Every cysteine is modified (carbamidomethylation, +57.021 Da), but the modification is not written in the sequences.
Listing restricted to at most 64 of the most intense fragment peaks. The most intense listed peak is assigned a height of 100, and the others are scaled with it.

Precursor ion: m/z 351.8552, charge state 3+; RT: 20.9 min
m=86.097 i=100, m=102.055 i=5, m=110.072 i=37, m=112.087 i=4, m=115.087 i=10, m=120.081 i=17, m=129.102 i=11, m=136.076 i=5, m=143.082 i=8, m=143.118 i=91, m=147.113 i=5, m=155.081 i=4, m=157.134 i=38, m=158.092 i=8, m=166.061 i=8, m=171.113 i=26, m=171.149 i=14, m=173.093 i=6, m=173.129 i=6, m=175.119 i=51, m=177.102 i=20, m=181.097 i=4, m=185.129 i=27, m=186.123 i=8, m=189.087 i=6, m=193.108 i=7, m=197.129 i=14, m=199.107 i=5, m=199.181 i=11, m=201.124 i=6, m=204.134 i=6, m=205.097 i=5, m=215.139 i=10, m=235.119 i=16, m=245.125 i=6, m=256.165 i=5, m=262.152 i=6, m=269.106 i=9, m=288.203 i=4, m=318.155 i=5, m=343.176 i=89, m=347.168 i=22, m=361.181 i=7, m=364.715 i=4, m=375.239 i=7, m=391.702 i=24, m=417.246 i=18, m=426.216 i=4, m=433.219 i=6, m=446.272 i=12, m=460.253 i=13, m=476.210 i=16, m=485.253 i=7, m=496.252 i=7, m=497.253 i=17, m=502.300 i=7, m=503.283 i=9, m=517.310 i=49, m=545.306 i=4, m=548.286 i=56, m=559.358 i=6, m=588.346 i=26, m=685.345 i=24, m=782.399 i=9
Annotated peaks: 86.10 [imm. L/I] | 143.12 [a2] | 343.18 [y5++] | 548.29 [y4] | 175.12 [y1] | 110.07 [imm. H] | 171.11 [b2] | 685.35 [y5] | 391.70 [y6++] | 417.25 [y3] | 235.12 [internal PH] | 782.40 [y6] | 269.11 [internal HM] | 158.09 [y1-NH3] | 433.22 [y7-H2O++] | 173.13 [internal VT-CO] | 201.12 [internal VT] | 102.06 [imm. E] | 199.11 [internal TP] | 112.09 [imm. R-NH3] | 181.10 [internal TP-H2O]
Candidate: AVTPHMIER [0.99]
Mods: none
Precursor error: +0.1 ppm
Share of listed intensity explained: 55%
Backbone bonds with an ion: 6 of 8
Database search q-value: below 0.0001
Protein: Short chain dehydrogenase (FRAAL2457, Q0RMZ0)
Stretches of unproven order: A1-V2, I7-E8

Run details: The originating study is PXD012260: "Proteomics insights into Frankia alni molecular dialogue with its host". The sample was taken from Frankia alni ACN14a. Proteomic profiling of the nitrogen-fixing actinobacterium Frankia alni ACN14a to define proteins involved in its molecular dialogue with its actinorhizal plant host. The proteins underwent trypsin digestion. Acquisition was done on Q Exactive.